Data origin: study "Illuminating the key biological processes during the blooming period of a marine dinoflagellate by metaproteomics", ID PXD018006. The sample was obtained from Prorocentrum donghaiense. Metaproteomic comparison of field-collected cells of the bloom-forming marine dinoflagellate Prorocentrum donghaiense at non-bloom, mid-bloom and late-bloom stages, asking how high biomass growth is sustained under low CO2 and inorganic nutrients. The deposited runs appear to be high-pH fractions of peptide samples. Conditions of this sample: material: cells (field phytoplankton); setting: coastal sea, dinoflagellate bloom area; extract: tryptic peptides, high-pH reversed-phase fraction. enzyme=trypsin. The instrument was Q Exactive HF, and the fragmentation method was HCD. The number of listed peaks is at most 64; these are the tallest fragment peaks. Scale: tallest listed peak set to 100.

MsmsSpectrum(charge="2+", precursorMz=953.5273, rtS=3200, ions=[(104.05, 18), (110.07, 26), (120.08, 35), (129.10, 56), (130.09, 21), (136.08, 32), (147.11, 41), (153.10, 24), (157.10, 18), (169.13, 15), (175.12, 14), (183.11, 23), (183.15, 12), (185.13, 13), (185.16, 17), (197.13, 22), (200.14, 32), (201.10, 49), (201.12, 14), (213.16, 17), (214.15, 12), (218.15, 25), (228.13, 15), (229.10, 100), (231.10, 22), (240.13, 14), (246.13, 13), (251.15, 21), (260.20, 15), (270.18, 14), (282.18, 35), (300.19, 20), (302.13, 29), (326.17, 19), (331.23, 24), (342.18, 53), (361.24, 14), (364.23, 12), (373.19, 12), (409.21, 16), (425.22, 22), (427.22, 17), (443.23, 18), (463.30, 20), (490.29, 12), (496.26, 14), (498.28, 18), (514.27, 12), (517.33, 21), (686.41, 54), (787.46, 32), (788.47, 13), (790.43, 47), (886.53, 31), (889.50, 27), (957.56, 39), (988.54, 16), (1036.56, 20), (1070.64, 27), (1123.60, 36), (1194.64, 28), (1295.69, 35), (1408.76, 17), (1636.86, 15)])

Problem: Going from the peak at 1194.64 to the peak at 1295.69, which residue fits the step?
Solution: Gap 101.05: threonine (T), residue mass 101.05.

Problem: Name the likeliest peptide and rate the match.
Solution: {"GVIPMLTASFVGTDSVIAK": "probable, 90%"}

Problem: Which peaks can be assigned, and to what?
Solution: y1 +K = 147.11; y2 +A = 218.15; y3 +I = 331.23; y5 +SV = 517.33; y8 +GTD = 790.43; y9 +V = 889.50; y10 +F = 1036.56; y11 +S = 1123.60; y12 +A = 1194.64; y13 +T = 1295.69; y14 +L = 1408.76; y16 +PM = 1636.86; b2 +GV = 157.10; b3 +I = 270.18; b5 +PM = 498.28; y1-NH3 = 130.09; y2-H2O = 200.14; y2-NH3 = 201.12; a2 = 129.10; int(SVI-H2O) = 282.18; int(SVI) = 300.19; int(DSV) = 302.13; int(IPM) = 342.18; int(PMLT) = 443.23; int(PMLTA) = 514.27; immonium M = 104.05; immonium F = 120.08

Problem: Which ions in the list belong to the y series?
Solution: y1, y2, y3, y5, y8, y9, y10, y11, y12, y13, y14 and y16.